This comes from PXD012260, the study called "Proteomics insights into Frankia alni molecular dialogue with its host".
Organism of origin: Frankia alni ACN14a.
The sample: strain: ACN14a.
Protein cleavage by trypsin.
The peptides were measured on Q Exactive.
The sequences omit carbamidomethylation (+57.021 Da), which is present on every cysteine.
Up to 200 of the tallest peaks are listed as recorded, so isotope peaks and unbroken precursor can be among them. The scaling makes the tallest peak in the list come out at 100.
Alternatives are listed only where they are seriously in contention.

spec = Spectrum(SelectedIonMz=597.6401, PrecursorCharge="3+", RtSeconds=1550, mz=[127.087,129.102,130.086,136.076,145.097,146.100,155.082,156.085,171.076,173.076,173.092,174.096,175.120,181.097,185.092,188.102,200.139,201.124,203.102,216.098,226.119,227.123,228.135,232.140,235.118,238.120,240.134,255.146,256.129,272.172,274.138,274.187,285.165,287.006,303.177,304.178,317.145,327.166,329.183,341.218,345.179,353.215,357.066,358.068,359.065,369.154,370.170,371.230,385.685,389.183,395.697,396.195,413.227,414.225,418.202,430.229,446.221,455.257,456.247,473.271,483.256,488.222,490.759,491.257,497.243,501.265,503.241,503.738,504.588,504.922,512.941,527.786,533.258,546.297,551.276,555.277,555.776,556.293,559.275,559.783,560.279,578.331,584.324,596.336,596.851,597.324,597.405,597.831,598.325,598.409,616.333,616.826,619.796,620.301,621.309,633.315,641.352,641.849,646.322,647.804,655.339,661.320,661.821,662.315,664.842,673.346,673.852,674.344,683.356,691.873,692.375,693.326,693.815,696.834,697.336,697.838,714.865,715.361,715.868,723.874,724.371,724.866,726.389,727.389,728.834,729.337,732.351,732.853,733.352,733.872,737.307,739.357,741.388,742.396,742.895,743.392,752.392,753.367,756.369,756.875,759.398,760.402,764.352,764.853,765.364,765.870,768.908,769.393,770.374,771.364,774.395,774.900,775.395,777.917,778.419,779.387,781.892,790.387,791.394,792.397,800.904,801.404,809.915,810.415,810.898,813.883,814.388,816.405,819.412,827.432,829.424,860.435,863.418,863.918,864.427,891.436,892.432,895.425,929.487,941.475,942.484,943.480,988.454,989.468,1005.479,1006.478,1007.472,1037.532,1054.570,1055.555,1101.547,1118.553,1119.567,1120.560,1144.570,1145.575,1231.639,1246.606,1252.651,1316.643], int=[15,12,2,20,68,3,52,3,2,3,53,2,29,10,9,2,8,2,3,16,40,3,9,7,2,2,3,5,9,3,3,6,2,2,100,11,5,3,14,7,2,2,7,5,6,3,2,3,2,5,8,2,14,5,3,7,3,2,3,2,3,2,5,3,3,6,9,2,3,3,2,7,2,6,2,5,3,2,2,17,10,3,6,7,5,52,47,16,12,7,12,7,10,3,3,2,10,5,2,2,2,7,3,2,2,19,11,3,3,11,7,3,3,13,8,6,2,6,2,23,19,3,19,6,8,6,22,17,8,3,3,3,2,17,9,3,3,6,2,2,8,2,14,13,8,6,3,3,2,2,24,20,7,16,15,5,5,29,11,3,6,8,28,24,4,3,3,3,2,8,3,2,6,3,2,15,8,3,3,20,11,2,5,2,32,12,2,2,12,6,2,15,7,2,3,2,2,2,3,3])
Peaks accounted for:
a2: 145.097
a2 M+1: 146.100
b2-H2O: 155.082
b2-H2O M+1: 156.085
b2: 173.092
b2 M+1: 174.096
y1: 175.120
int TT-H2O: 185.092
int TN-CO: 188.102
int NL-CO: 200.139
int TT: 203.102
int TN: 216.098
b3-H2O: 226.119
b3-H2O M+1: 227.123
int NL: 228.135
int TAT-H2O: 256.129
int TAT: 274.138
y2-H2O: 285.165
y2: 303.177
y2 M+1: 304.178
int TTN: 317.145
b4-H2O: 327.166
int TNL: 329.183
int NLL: 341.218
b4: 345.179
y6^2+: 395.697
y6^2+ M+1: 396.195
y3: 418.202
int TTNL: 430.229
b5: 446.221
y8^2+: 503.241
y8^2+ M+1: 503.738
y9-CH4SO^2+: 527.786
y4: 546.297
y9-NH3^2+: 551.276
y9^2+: 559.783
y10-CH4SO^2+: 584.324
y10^2+: 616.333
b7-H2O: 655.339
y11-NH3^2+: 664.842
b7: 673.346
b7 M+1: 674.344
y12-CH4SO^2+: 691.873
y12-CH4SO^2+ M+1: 692.375
y5: 693.326
y12-H2O^2+: 714.865
y12-NH3^2+: 715.361
y12-NH3^2+ M+1: 715.868
y12^2+: 723.874
y12^2+ M+1: 724.371
y12^2+ M+2: 724.866
y6-CH4SO: 726.389
y6-CH4SO M+1: 727.389
y13-CH4SO^2+: 742.396
y13-CH4SO^2+ M+1: 742.895
y13-CH4SO^2+ M+2: 743.392
y13^2+: 774.395
y13^2+ M+1: 774.900
y13^2+ M+2: 775.395
y14-CH4SO^2+: 777.917
y14-CH4SO^2+ M+1: 778.419
y6: 790.387
y6 M+1: 791.394
y6 M+2: 792.397
y14-H2O^2+: 800.904
y14-NH3^2+: 801.404
y14^2+: 809.915
y14^2+ M+1: 810.415
y7-CH4SO: 827.432
y15^2+: 860.435
y7: 891.436
y7 M+1: 892.432
y8-CH4SO: 941.475
y8-CH4SO M+1: 942.484
y8-CH4SO M+2: 943.480
y8-NH3: 988.454
y8: 1005.479
y8 M+1: 1006.478
y8 M+2: 1007.472
y9-CH4SO: 1054.570
y9-NH3: 1101.547
y9: 1118.553
y10: 1231.639
Sequences that fit:
- ATATTNLLNTPM(ox)KDQR, very strong, 99%
Calculated mass: 1789.8992 Da
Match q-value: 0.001
Source protein: Uncharacterized protein (FRAAL0514, Q0RTB2)
Precursor neutral mass: 1789.898 Da
Order not shown by the fragments: none